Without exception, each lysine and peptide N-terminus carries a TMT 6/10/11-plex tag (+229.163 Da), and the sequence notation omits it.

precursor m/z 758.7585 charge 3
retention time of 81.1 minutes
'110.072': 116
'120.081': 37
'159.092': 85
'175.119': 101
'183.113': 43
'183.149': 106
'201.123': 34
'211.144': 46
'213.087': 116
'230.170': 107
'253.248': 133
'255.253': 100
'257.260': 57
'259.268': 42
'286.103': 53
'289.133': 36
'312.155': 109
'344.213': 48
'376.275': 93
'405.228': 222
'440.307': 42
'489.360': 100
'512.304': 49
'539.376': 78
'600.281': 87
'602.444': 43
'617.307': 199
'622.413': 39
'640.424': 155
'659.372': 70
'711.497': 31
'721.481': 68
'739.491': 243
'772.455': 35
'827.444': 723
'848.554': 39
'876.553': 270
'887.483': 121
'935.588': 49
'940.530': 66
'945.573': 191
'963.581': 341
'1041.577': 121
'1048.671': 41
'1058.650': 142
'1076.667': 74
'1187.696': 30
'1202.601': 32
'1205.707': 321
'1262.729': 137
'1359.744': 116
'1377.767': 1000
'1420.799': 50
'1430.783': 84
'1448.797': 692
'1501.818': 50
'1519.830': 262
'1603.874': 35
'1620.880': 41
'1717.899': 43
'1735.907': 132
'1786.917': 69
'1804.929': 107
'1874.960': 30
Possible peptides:
* NPAFLDWEVNEQLLK (90%)
Elemental formula: C100[13C]8H166N22[15N]2O29 | Theoretical neutral mass: 2273.2462 Da | Mass error: +3.3 ppm | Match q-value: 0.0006 | Protein match: Complex III subunit II (KIW84_070535, A0A9D4VI25) | Residues: 184-198 | Order not fixed by the main ion series: P2-A3, W7-E8, V9-Q12
Peak assignments:
376.275  y1
489.360  y2
602.444  y3
344.213  b1
512.304  b3
659.372  b4
772.455  b5
887.483  b6
1202.601  b8
120.081  immonium F
159.092  immonium W
230.170  intact tag

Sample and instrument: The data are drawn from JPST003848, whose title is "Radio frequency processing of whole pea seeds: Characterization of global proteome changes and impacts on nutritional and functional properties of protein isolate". Species of origin: Lathyrus oleraceus subsp. oleraceus. Sample details: material: seed protein isolate. Peptides were produced with trypsin as the protease. MS instrument: Q Exactive.